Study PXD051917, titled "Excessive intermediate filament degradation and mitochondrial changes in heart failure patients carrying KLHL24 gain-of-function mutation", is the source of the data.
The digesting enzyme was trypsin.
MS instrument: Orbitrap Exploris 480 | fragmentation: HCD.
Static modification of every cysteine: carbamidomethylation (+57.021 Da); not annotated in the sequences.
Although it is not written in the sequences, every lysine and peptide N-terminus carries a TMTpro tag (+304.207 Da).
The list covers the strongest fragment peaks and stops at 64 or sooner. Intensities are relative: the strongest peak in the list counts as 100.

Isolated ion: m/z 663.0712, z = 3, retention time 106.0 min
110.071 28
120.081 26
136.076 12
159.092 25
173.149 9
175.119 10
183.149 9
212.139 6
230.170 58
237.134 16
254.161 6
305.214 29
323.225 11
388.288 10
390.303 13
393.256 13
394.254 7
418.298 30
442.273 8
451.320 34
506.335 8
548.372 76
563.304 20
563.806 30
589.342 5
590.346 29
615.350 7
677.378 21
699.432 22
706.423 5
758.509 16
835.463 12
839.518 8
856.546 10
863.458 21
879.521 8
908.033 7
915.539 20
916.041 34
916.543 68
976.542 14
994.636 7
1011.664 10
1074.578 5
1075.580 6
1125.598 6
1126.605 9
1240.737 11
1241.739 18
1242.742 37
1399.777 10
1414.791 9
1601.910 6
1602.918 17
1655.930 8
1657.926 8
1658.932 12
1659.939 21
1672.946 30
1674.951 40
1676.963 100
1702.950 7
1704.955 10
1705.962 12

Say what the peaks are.
y1+ +K at 451.320, y2+ +P at 548.372, y4+ +PI at 758.509, y6+ +PR at 1011.664, y6++ at 506.335, y9++ +SWL at 699.432, b1+ +L at 418.298, b3+ +GD at 590.346, b4+ +S at 677.378, b5+ +W at 863.458, b6+ +L at 976.542, b8++ +PR at 615.350, y6-NH3+ at 994.636, a1+ at 390.303, a5+ at 835.463, W immonium at 159.092, intact tag at 305.214

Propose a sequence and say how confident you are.
LGDSWLPRPIPK
Confidence: high, 99%

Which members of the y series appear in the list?
y1, y2, y4, y6 and y9.

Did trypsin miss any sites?
There are none.

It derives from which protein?
E3 ubiquitin-protein ligase CBL (CBL, P22681), residues 586 to 597.